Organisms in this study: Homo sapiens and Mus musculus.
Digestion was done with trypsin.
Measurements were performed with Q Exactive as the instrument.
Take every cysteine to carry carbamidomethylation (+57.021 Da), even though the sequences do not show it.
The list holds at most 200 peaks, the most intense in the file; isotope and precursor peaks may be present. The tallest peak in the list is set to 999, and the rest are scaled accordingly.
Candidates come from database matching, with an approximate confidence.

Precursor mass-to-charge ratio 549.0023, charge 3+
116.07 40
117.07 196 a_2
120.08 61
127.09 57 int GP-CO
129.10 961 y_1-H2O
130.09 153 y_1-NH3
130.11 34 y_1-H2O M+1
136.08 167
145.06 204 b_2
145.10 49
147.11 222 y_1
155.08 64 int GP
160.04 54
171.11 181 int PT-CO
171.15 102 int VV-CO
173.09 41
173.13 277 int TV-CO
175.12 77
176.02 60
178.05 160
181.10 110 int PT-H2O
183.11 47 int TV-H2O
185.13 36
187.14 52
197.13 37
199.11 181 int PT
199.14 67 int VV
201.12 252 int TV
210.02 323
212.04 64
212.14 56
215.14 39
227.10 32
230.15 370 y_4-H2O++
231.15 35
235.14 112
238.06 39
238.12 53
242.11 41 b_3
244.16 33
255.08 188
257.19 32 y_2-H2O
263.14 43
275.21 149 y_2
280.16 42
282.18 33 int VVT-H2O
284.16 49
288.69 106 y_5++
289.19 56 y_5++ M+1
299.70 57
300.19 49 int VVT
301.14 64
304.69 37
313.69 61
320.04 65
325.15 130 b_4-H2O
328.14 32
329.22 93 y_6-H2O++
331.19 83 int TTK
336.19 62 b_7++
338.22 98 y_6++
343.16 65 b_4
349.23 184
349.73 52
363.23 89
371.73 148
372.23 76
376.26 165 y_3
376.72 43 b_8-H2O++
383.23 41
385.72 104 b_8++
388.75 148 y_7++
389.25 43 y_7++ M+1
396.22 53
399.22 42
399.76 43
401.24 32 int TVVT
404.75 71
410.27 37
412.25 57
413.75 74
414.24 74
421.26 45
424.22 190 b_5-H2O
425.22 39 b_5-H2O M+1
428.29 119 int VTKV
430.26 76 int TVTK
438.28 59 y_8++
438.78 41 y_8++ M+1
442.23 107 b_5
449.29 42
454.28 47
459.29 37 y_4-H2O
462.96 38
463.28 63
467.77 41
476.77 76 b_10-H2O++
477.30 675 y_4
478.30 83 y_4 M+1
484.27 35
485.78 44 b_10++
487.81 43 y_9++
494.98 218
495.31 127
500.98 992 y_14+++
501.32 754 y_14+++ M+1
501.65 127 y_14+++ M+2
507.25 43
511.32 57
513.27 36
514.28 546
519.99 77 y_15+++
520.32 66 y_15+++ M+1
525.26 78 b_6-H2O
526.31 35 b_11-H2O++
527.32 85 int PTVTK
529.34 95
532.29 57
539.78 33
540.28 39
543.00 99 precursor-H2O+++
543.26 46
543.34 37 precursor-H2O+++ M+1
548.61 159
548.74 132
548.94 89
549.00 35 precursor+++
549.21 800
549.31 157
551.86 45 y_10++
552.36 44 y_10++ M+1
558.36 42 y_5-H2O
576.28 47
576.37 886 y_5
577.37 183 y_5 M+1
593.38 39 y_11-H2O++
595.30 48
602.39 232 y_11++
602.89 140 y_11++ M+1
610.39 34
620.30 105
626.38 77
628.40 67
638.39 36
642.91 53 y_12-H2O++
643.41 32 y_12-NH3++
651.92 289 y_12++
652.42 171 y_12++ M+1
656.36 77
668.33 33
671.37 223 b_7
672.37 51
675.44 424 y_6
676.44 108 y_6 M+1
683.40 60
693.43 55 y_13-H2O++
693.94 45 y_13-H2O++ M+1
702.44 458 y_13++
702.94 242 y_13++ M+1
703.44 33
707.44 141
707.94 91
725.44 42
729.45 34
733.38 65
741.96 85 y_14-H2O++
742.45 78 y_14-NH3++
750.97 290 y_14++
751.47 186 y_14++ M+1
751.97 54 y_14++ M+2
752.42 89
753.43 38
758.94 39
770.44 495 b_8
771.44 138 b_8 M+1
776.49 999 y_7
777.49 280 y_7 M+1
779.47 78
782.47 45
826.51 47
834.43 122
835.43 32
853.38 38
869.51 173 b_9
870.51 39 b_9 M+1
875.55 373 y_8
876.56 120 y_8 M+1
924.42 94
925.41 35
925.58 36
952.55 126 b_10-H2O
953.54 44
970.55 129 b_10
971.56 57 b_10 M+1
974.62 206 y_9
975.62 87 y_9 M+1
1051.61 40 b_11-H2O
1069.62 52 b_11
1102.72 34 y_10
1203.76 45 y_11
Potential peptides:
1) SGPTVTKVVTVVTTKK, very high, 99%
Mods: none | Theoretical neutral mass: 1643.9822 Da | Precursor error: +1.8 ppm | Matched intensity: 68% | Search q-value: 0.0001 | Order not fixed by the main ion series: none